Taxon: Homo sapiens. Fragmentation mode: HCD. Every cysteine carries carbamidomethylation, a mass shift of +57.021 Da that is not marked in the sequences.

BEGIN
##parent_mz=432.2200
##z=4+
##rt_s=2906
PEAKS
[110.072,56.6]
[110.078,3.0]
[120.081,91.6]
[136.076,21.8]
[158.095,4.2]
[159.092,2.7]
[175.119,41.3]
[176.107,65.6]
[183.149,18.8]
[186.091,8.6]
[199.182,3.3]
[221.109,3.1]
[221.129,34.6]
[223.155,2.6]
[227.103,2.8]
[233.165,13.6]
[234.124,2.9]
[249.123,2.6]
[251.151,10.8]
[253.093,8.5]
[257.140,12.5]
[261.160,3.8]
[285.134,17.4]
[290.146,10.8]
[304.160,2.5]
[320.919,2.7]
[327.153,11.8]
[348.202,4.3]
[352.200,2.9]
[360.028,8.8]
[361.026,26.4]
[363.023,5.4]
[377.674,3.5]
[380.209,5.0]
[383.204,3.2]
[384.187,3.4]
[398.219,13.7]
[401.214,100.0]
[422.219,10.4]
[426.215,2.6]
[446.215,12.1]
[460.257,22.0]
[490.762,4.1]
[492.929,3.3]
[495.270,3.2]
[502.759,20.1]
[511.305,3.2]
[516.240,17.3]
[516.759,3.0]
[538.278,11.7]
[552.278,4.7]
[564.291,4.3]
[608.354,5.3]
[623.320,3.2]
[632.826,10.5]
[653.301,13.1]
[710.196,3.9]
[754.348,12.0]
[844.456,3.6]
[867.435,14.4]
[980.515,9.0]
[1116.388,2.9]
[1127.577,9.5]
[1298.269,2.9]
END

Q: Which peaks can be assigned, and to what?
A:
- H immonium, 110.07
- F immonium, 120.08
- W immonium, 159.09
- y1, 175.12
- internal PE, 227.10
- internal FI-CO, 233.17
- internal HD, 253.09
- internal HF-CO, 257.14
- internal FI, 261.16
- internal HF, 285.13
- y2, 304.16
- y5²⁺, 327.15
- internal LTH, 352.20
- y6²⁺, 377.67
- y3-H2O, 383.20
- y3-NH3, 384.19
- b3-CH4SO, 398.22
- y3, 401.21
- y10³⁺, 422.22
- y8²⁺, 490.76
- internal HFIL, 511.31
- y4, 516.24
- y9²⁺, 564.29
- y10²⁺, 632.83
- y5, 653.30
- y6, 754.35
- y7, 867.44
- y8, 980.52
- y9, 1127.58

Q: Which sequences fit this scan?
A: WM[Oxidation]KHFILTHDPER (high)

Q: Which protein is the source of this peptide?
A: D-amino-acid oxidase (DAO, P14920), residues 209 to 221.